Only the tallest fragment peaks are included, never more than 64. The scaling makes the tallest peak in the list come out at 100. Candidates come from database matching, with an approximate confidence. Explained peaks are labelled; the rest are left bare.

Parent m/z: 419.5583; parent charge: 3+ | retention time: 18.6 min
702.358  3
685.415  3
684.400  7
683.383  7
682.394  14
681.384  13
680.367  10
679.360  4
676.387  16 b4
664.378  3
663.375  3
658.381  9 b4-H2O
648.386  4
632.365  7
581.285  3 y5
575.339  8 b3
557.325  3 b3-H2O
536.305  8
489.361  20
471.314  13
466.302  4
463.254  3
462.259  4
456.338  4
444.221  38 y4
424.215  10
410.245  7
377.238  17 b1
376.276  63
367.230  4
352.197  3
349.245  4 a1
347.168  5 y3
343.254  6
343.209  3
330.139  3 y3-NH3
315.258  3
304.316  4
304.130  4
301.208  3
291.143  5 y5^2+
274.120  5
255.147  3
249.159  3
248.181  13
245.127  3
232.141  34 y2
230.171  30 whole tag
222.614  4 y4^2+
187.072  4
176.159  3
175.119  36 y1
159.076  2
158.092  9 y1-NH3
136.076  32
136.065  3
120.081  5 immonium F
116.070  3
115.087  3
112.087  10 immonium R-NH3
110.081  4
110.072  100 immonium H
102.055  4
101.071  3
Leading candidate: (+229.16)-FPTTHPN(+0.98)GR
P(correct): 0.99
Chemical formula: C53[13C]4H86N15[15N]O16 | Calculated mass: 1255.6512 Da | Source protein: FRY microtubule binding protein (Fry, A0A096MKB4)

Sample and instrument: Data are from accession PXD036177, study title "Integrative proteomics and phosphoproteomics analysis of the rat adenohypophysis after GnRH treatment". Biological source: Rattus norvegicus. Conditions of this sample: material: adenohypophysis; multiplexed conditions: negative control and GnRH (gonadorelin) treated. The enzyme used for digestion was trypsin. Setup: Q Exactive HF, HCD.